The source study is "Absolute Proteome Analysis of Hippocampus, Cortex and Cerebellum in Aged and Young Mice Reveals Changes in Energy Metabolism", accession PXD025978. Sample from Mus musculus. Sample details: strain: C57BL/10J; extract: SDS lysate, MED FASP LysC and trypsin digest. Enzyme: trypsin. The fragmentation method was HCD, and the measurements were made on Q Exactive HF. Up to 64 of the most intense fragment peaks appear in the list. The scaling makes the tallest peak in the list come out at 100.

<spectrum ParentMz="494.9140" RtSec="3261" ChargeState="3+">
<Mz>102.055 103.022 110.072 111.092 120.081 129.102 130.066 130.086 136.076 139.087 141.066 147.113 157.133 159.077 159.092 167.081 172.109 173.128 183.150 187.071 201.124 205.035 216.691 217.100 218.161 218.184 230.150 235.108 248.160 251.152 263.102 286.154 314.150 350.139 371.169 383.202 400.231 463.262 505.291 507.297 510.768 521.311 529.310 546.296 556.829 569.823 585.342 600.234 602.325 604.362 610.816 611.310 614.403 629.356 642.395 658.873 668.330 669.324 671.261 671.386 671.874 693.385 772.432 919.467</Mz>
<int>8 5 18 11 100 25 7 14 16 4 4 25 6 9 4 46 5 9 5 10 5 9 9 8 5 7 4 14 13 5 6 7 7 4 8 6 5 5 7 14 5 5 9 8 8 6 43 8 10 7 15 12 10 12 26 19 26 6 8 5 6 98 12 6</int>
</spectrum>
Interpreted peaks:
102.055	imm(E)
120.081	imm(F)
129.102	y1-18
130.086	y1-17
147.113	y1
159.092	imm(W)
230.150	y2-18
235.108	a2
248.160	y2
263.102	b2
546.296	y9^2
610.816	y10^2
668.330	y11^2
Potential peptides:
- FDEALRESWTTK [very strong]
Monoisotopic mass: 1481.7151 Da
Mass error: +3.4 ppm
Intensity explained: 31%
Protein match: Phosphatidylinositol 4,5-bisphosphate 3-kinase catalytic subunit beta isoform (Pik3cb, Q8BTI9)
Stretches of unproven order: A4-T10